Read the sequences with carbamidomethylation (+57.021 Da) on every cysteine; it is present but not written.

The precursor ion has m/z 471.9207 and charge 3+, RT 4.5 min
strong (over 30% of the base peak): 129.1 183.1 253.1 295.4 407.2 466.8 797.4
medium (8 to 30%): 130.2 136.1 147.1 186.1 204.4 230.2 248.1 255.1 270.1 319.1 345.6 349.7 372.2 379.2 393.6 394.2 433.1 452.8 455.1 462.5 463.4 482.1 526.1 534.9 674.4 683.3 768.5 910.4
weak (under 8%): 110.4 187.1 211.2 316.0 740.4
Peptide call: LRHPLGEEYATK [very strong, 99%]
PTMs: none
Chemical formula: C63H100N18O19
Precursor error: -0.7 ppm
Explained intensity: 54%
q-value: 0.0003
Measured neutral mass: 1412.740 Da
What each peak is: 129.1 is y1-18, 136.1 is Y immonium, 147.1 is y1, 204.4 is b3(2+), 230.2 is y2-18, 248.1 is y2, 253.1 is b2-17 or b4(2+), 270.1 is b2, 319.1 is y3, 379.2 is a3, 407.2 is b3, 466.8 is b8(2+), 674.4 is b6, 740.4 is y6, 797.4 is y7, 910.4 is y8

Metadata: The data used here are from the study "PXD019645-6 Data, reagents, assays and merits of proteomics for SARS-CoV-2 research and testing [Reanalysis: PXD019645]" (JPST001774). The data also support Vero E6 genome annotation and spectral libraries for DIA and PRM assays of viral proteins. Proteolytic enzyme: trypsin. Tandem mass spectra were obtained on Orbitrap Fusion Lumos. The fragment scans are low resolution (about ±0.5 m/z).